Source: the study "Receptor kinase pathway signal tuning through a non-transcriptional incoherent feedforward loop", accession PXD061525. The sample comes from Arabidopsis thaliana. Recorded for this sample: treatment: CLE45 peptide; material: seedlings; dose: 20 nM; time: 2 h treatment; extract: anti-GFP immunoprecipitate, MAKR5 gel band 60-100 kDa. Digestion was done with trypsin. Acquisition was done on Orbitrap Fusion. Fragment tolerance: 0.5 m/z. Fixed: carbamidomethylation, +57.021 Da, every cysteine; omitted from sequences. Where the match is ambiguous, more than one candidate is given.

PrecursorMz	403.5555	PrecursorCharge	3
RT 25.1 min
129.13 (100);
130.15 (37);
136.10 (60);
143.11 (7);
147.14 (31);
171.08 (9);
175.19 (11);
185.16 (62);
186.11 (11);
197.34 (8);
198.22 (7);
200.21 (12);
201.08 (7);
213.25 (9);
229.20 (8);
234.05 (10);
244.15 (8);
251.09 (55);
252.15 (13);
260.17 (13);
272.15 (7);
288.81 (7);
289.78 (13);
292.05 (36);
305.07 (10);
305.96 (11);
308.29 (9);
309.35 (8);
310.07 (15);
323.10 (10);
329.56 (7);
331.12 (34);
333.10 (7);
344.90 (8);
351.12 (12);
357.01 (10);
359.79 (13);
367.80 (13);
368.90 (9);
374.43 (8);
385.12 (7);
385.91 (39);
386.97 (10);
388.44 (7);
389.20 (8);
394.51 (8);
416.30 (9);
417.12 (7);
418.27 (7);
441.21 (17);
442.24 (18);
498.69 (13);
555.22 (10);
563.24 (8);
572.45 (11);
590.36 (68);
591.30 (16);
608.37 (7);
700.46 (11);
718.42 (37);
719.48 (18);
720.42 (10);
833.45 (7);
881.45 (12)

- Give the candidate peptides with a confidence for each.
  VIDYKSENIK [near certain]

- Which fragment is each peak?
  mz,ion
129.13,y1-H2O
136.10,immonium Y
147.14,y1
185.16,a2
213.25,b2
260.17,y2
344.90,b6-H2O^2
359.79,y6^2
418.27,b7^2
441.21,y7^2
498.69,y8^2
555.22,y9^2
590.36,y5
591.30,y5 M+1
718.42,y6
719.48,y6 M+1
881.45,y7